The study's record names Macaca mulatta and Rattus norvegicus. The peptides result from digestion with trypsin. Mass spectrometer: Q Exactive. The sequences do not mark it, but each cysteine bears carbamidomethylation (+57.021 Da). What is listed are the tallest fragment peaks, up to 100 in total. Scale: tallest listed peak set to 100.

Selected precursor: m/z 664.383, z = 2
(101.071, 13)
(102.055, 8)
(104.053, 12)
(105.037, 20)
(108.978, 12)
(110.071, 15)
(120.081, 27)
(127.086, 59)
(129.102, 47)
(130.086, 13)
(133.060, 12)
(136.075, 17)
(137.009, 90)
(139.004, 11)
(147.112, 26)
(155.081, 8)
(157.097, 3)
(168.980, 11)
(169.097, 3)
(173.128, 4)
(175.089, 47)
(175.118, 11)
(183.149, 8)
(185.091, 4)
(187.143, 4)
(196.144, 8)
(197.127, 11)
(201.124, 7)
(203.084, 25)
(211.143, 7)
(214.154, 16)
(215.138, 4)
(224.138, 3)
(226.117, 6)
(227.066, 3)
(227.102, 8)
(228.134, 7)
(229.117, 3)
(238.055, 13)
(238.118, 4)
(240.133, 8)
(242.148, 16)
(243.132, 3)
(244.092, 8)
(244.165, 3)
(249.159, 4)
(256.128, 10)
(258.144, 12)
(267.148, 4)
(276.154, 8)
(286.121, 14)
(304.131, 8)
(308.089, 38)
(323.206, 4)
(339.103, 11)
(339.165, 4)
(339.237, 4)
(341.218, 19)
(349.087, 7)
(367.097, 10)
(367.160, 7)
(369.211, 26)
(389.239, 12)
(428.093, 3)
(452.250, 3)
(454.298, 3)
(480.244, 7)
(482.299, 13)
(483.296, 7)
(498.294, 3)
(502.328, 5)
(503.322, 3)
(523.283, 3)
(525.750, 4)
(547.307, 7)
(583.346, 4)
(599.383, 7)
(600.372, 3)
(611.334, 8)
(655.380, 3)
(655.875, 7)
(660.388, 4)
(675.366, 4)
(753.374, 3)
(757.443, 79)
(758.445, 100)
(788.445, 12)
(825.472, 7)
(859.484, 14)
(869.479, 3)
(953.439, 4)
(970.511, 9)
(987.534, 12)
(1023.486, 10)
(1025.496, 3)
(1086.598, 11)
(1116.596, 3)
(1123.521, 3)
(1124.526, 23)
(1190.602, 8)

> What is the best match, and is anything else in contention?
QLVQALQASLEK (prob. 0.99)

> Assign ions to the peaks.
129.10 -> y1-H2O | 147.11 -> y1 | 341.22 -> b3 | 214.15 -> a2 | 242.15 -> b2 | 859.48 -> y8 | 130.09 -> y1-NH3 | 101.07 -> a1 | 987.53 -> y9 | 389.24 -> y3 | 258.14 -> y2-H2O | 788.45 -> y7 | 1086.60 -> y10 | 970.51 -> y9-NH3 | 276.15 -> y2 | 102.06 -> immonium E | 655.88 -> p-NH3++ | 547.31 -> y5 | 675.37 -> y6 | 323.21 -> b3-H2O | 655.38 -> p-H2O++ | 452.25 -> b4-NH3 | 523.28 -> b5-NH3 | 224.14 -> b2-H2O

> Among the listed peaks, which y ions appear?
y1, y2, y3, y5, y6, y7, y8, y9 and y10.

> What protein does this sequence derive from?
Golgin A3 (EGK_04383, G7N6J1, Macaca mulatta), residues 1172 to 1183.